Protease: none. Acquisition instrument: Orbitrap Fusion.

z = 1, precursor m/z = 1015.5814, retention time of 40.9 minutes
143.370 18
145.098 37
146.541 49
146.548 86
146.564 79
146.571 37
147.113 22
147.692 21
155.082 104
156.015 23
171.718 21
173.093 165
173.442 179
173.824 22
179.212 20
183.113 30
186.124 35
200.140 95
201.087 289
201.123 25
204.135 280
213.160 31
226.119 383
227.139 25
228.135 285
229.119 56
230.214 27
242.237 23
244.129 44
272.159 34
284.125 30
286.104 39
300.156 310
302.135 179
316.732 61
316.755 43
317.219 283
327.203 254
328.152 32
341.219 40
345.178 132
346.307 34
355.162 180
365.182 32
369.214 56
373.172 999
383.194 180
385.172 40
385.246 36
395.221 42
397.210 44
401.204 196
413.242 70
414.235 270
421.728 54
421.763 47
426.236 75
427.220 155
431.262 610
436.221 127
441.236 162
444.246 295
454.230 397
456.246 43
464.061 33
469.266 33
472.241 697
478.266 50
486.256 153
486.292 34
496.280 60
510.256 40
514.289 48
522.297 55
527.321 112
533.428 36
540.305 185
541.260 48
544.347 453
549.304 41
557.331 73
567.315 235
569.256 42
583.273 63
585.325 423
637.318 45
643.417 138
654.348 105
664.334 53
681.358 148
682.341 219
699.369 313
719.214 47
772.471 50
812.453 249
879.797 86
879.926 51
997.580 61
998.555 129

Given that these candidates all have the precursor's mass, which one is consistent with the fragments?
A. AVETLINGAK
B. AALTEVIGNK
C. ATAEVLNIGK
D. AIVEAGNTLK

Chosen: C (ATAEVLNIGK). The b and y ions that match come to 4 for A, 4 for B, 13 for C and 2 for D.

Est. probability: 0.99
Peak assignments: y1 +K (147.11), y2 +G (204.14), y3 +I (317.22), y4 +N (431.26), y5 +L (544.35), y6 +V (643.42), b2 +AT (173.09), b3 +A (244.13), b4 +E (373.17), b5 +V (472.24), b6 +L (585.33), b7 +N (699.37), b8 +I (812.45), y2-H2O (186.12), y5-NH3 (527.32), b5-H2O (454.23), b6-H2O (567.32), b7-H2O (681.36), b7-NH3 (682.34), a2 (145.10), a4 (345.18), a5 (444.25), a6 (557.33), p-NH3 (998.56), int LN-CO (200.14), int AE (201.09), int EV-CO (201.12), int VL (213.16), int LN (228.14), int EV (229.12), int TAE-H2O (284.13), int AEV (300.16), int TAE (302.14), int VLN (327.20), int LNI (341.22), int TAEV (401.20), int AEVL (413.24), int EVLN (456.25)